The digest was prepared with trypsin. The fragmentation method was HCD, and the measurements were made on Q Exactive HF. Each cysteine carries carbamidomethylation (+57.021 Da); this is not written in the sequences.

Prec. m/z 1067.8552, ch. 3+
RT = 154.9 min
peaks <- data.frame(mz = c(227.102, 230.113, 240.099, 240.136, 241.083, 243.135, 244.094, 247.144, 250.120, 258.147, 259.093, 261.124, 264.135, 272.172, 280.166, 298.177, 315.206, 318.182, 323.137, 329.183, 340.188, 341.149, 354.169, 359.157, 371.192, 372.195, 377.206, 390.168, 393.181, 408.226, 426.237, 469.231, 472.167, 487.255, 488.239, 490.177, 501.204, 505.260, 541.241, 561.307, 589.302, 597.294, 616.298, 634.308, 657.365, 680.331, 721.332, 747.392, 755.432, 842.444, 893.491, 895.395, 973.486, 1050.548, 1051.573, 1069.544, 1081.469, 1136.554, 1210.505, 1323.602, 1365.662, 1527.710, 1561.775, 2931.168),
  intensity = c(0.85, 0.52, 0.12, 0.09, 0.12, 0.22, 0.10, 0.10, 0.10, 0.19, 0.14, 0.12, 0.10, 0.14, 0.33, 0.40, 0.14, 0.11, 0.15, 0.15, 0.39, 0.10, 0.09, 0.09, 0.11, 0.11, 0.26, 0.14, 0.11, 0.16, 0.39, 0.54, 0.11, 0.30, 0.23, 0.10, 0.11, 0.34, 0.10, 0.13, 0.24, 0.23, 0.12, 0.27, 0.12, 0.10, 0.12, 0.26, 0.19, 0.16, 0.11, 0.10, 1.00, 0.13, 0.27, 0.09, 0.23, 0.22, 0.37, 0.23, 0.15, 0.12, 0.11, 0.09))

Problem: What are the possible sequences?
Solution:
#1 KWENYSSGEELFGLPVTQYPELEQTEK, 0.99

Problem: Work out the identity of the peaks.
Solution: {"y8": 973.486, "internal PELE": 469.231, "internal PVT": 298.177, "internal PEL": 340.188, "internal PVTQ": 426.237, "b10": 1210.505, "y4": 505.260, "internal PVT-H2O": 280.166, "y8 2+": 487.255, "y5": 634.308, "y6": 747.392, "y3": 377.206, "internal PVTQY": 589.302, "b9": 1081.469, "b11": 1323.602, "y4-NH3": 488.239, "internal PELEQ": 597.294, "y9": 1136.554, "y2-H2O": 258.147, "y11": 1365.662, "internal VTQ": 329.183, "internal YPE": 390.168, "b13": 1527.710, "y5-H2O": 616.298, "b5": 721.332, "internal TQY": 393.181, "y13": 1561.775, "internal LEQ": 371.192, "internal LFG": 318.182, "internal EQT-H2O": 341.149, "b7": 895.395, "b9 2+": 541.241, "internal EQT": 359.157}

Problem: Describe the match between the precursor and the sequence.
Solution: The error is +7.7 ppm, given a calculated m/z of 1067.8469.

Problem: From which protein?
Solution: Dynein gamma chain, flagellar outer arm (ODA2, Q39575), residues 1220 to 1246.

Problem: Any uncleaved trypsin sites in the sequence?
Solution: Missed sites: 1, after K1.

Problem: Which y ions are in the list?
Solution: y3, y4, y5, y6, y8, y9, y11 and y13.